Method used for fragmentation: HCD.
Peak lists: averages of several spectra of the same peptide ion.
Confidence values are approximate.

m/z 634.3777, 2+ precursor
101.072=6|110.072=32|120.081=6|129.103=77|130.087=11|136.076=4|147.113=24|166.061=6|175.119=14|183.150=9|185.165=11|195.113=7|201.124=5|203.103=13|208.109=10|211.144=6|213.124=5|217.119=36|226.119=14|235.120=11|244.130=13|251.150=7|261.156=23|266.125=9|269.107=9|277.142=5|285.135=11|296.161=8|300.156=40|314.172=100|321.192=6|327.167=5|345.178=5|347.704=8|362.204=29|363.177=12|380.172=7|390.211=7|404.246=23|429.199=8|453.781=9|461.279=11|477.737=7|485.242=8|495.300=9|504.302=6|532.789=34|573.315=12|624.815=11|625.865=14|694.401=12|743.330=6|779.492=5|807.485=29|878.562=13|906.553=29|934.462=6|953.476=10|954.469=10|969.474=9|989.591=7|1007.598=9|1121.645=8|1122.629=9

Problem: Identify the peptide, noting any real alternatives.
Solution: HRVSTLLVTNK
Match confidence: firm, 99%

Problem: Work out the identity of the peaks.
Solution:
| m/z | ion |
|---|---|
| 110.072 | Imm-H |
| 129.103 | y1-H2O+ |
| 130.087 | y1-NH3+ |
| 147.113 | y1+ |
| 244.130 | y2-NH3+ |
| 261.156 | y2+ |
| 277.142 | b2-NH3+ |
| 345.178 | y3-NH3+ |
| 347.704 | b6++ |
| 362.204 | y3+ |
| 404.246 | b7++ |
| 453.781 | b8++ |
| 495.300 | b9-H2O++ |
| 504.302 | b9++ |
| 625.865 | p-NH3++ |
| 694.401 | b6+ |
| 779.492 | a7+ |
| 807.485 | b7+ |
| 878.562 | a8+ |
| 906.553 | b8+ |
| 989.591 | b9-H2O+ |
| 1007.598 | b9+ |
| 1121.645 | b10+ |

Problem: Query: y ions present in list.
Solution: y1, y2 and y3.

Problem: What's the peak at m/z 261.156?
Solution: You are looking at y2+ at m/z 261.156, which corresponds to the last 2 residues (NK), charge 1+.

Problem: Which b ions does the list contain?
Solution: b6, b7, b8, b9 and b10.